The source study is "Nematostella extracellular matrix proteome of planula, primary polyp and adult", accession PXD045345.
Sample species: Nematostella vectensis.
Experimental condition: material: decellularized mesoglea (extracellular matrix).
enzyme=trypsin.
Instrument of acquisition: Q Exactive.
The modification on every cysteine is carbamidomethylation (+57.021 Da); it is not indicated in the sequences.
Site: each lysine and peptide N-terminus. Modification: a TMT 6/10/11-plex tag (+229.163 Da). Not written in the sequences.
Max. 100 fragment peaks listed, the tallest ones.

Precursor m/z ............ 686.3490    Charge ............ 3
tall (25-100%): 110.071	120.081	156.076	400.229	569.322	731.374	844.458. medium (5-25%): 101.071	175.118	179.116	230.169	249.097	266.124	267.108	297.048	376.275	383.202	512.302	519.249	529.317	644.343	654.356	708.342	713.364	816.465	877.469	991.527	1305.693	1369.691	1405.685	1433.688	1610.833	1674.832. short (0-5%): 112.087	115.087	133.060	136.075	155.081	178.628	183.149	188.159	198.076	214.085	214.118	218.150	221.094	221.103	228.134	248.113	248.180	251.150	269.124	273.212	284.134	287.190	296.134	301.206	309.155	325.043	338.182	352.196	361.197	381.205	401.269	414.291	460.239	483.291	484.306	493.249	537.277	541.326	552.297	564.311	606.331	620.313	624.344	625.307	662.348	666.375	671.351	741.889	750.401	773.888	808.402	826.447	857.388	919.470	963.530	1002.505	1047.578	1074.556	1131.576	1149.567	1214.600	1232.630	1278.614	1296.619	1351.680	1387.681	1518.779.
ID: ALDDSLFM[Oxidation]GTHIQVQH
Probability correct: 99%
Molecular formula: C87[13C]4H142N23[15N]O28S; Bond coverage: 14 of 15; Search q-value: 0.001; Protein: RNA-binding protein 4.1-like (NEMVEDRAFT_v1g248588, A7T285); Position in protein: 104-119; Cleavage: one end was not made by the enzyme; Order not shown by the fragments: G9-T10
Peak assignments: immonium Q 101.071 | immonium H 110.071 | immonium F 120.081 | y(1) 156.076 | int(QV) 228.134 | intact tag 230.169 | int(HI) 251.150 | y(2)-H2O 266.124 | y(2)-NH3 267.108 | a(1) 273.212 | y(2) 284.134 | int(GTH) 296.134 | b(1) 301.206 | int(THI) 352.196 | y(6)++ 381.205 | y(3) 383.202 | b(2) 414.291 | y(8)++ 460.239 | y(4)-H2O 493.249 | b(3) 529.317 | y(5) 624.344 | b(4) 644.343 | b(11)-H2O++ 708.342 | b(5)-H2O 713.364 | b(5) 731.374 | b(12)++ 773.888 | a(6) 816.465 | b(6)-H2O 826.447 | b(6) 844.458 | y(8) 919.470 | a(7) 963.530 | b(7) 991.527 | y(9)-CH4SO 1002.505 | b(8)-CH4SO 1074.556 | b(10)-CH4SO 1232.630 | b(10)-H2O 1278.614 | b(10) 1296.619 | b(11)-CH4SO 1369.691 | a(11) 1405.685 | b(11) 1433.688 | b(13)-CH4SO 1610.833 | b(13) 1674.832